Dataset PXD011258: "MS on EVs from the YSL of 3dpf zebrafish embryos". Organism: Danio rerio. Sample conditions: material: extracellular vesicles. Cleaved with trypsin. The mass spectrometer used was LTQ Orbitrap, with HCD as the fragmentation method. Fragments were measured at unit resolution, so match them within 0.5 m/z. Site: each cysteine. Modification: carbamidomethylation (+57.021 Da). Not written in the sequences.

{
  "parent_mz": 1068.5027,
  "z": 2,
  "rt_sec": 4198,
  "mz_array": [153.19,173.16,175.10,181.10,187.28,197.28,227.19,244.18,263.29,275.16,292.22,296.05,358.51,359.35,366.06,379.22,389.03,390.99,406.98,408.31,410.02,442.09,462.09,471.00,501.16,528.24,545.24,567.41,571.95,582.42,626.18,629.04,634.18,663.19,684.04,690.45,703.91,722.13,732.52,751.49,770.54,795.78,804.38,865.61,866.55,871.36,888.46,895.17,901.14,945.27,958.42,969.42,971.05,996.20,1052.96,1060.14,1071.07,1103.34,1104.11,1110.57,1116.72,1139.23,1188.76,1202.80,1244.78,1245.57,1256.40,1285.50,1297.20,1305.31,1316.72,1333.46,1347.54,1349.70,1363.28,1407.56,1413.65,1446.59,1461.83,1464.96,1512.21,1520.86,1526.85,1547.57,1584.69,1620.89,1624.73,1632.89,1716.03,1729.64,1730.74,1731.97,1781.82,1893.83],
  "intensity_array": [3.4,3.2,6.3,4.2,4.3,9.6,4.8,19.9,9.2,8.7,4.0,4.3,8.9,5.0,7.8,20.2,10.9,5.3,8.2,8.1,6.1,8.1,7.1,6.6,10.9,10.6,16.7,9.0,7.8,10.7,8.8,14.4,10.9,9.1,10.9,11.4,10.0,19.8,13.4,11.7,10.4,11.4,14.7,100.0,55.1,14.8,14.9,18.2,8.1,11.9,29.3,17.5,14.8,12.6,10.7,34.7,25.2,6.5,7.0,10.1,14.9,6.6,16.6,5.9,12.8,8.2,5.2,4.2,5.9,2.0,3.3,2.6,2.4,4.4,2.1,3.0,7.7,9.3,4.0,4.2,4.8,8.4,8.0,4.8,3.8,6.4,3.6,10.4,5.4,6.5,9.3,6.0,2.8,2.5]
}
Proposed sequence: [Gln->pyro-Glu]-QSAHPPAGYPVVCVTACNPK
Confidence: confident
Runners-up: none
Molecular formula: C93H142N26O28S2
Theoretical neutral mass: 2134.9928 Da
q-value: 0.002
Source protein: FRAS1-related extracellular matrix protein 2a isoform X1 (frem2a, A0ACD6B5C5)
Position in protein: 2335-2354
Taxon: Danio rerio
Ions assigned: b2-H2O at 181.10, y2-NH3 at 227.19, y2 at 244.18, y3 at 358.51, a4 at 379.22, y4-NH3 at 501.16, y6 at 690.45, y16^2 at 865.61, y11 at 1244.78, b13 at 1347.54, b14 at 1446.59, y13 at 1464.96, y15 at 1632.89